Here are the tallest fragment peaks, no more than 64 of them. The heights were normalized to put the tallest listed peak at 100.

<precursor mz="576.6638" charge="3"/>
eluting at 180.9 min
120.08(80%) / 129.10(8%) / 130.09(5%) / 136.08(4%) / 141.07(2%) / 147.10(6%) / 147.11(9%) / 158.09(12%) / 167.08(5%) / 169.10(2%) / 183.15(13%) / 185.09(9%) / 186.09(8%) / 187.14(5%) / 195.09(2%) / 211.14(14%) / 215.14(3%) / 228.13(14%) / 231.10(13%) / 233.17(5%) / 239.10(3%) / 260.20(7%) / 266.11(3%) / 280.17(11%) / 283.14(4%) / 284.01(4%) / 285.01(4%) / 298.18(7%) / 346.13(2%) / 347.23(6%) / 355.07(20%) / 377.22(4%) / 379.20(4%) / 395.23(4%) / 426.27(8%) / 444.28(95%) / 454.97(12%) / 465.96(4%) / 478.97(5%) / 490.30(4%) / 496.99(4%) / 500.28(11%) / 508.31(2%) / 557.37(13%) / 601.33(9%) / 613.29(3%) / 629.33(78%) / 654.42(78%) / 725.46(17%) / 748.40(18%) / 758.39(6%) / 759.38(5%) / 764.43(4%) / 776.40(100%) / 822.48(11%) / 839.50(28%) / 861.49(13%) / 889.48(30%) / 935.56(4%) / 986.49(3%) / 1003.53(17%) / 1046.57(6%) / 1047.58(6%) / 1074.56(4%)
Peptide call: RLTEEFLNAPLPSIK (99%)
PTMs: none
Matched intensity: 88%
Source protein: Gamma-tubulin complex component 5 (TUBGCP5, Q96RT8)
Protein positions: 86-100
Order not fixed by the main ion series: R1-E4
Labelled peaks:
ion	m/z
y1+	147.11
y2+	260.20
y3+	347.23
y4+	444.28
y5+	557.37
y6+	654.42
y7+	725.46
y8+	839.50
b4+	500.28
b5+	629.33
b6+	776.40
b7+	889.48
b8+	1003.53
b9+	1074.56
y1-H2O+	129.10
y1-NH3+	130.09
y4-H2O+	426.27
y8-NH3+	822.48
y9-NH3+	935.56
b8-NH3+	986.49
a5+	601.33
a6+	748.40
a7+	861.49
a9+	1046.57
internal NA-CO	158.09
internal PS-H2O	167.08
internal AP	169.10
internal PL-CO	183.15
internal PS	185.09
internal NA	186.09
internal LT-CO	187.14
internal PL	211.14
internal LT	215.14
internal LN	228.13
internal TE	231.10
internal LPS-H2O	280.17
internal NAP	283.14
internal LPS	298.18
internal PLPS	395.23
internal PLPSI	508.31
imm(F)	120.08
a9+ M+1	1047.58

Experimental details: Species sampled: Homo sapiens. Sample conditions: strain: HEK293T; material: cells; method: Q Exactive, data-dependent MS/MS. Digest: trypsin. Fragmentation was carried out by HCD.